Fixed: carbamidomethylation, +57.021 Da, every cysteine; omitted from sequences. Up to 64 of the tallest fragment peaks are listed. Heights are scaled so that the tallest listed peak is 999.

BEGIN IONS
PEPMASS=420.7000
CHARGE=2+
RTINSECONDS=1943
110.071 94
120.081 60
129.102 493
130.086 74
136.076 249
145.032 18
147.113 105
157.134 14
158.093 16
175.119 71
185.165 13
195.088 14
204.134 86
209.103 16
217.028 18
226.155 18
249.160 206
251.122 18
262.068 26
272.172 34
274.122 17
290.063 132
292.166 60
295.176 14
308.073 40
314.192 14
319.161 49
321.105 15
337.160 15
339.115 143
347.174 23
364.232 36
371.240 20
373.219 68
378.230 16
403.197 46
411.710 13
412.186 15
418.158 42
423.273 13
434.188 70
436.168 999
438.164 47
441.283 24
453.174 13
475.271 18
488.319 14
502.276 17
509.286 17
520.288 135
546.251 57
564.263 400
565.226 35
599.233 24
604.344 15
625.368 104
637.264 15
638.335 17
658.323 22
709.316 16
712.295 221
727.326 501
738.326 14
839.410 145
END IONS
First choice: KFMDN(deam)GK
Confidence: 90%
Modifications: deamidation on N5; Backbone bonds with an ion: 6 of 6; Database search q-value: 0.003; Observed mass: 839.385 Da
Ions assigned:
m/z 120.081: immonium F
m/z 129.102: y1-H2O
m/z 130.086: y1-NH3
m/z 147.113: y1
m/z 204.134: y2
m/z 319.161: y3
m/z 412.186: p-NH3^2
m/z 434.188: y4
m/z 565.226: y5
m/z 637.264: b5
m/z 712.295: y6

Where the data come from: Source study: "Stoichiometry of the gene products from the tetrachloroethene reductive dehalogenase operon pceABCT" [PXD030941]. Cleavage enzyme: trypsin. Instrument: Orbitrap Exploris 480.